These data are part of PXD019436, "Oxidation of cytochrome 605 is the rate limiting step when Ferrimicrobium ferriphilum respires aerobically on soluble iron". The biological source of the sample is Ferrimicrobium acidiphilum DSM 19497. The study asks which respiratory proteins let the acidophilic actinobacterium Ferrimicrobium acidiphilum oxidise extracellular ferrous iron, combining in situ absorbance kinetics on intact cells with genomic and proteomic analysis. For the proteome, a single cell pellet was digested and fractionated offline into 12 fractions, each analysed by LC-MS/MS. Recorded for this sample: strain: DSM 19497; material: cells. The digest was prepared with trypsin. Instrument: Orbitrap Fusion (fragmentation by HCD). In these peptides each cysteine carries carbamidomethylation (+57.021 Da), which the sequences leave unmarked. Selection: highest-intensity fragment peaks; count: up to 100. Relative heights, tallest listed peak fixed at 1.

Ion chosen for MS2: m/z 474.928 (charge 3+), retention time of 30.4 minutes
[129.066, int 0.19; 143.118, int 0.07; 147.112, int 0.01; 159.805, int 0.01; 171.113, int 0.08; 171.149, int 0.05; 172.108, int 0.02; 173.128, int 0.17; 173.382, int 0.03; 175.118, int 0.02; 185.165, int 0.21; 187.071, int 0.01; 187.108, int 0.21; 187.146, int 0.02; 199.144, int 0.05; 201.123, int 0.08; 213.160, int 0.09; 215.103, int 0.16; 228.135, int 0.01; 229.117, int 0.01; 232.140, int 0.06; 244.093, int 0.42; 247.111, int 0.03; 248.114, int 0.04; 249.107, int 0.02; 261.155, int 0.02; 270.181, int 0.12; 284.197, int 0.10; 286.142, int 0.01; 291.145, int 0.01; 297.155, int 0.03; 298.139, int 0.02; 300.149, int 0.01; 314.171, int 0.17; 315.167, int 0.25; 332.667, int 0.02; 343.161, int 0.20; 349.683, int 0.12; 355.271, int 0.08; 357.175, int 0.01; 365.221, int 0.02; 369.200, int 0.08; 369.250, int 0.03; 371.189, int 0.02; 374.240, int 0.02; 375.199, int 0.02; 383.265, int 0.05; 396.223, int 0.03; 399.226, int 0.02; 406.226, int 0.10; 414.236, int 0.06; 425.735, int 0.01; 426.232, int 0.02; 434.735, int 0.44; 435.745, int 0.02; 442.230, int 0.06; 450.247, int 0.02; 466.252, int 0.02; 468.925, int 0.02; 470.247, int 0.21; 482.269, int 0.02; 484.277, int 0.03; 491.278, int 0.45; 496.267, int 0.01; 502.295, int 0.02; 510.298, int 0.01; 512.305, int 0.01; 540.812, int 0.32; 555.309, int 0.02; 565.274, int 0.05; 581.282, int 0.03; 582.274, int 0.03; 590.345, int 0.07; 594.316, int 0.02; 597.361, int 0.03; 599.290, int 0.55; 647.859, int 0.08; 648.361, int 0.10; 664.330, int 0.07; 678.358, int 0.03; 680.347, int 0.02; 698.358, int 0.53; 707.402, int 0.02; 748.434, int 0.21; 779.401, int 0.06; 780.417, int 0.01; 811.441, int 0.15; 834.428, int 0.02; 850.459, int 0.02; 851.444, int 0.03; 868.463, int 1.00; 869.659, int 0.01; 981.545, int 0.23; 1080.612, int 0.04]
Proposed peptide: GADVVIGLVETHGR
Match confidence: near certain, 99%
Modified residues: none | Monoisotopic mass: 1421.7627 Da | Intensity explained: 85% | Bonds covered: 12 of 13 | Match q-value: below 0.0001 | Species: Ferrimicrobium acidiphilum | Precursor neutral mass: 1421.762 Da
Fragment annotation:
y1	175.118
y2	232.140
y3	369.200
y4	470.247
y5	599.290
y5^2	300.149
y6	698.358
y6^2	349.683
y7	811.441
y7^2	406.226
y8	868.463
y8^2	434.735
y9	981.545
y9^2	491.278
y10	1080.612
y10^2	540.812
y11^2	590.345
y12^2	647.859
b2	129.066
b3	244.093
b4	343.161
b5	442.230
b6	555.309
y5-H2O	581.282
y5-H2O^2	291.145
y6-H2O	680.347
y8-H2O	850.459
y8-NH3	851.444
y9-H2O^2	482.269
b8-H2O	707.402
a4	315.167
a5	414.236
precursor-H2O^3	468.925
internal IG-CO	143.118
internal IG	171.113
internal VV-CO	171.149
internal VI-CO	185.165
internal AD	187.071
internal DV-CO	187.108
internal VV	199.144
internal VE-CO	201.123
internal VI	213.160
internal DV	215.103
internal VE	229.117
internal VIG	270.181
internal IGL	284.197
internal DVV	314.171
internal VVIG	369.250
internal VIGL	383.265
internal GLVE	399.226
y12^2+i	648.361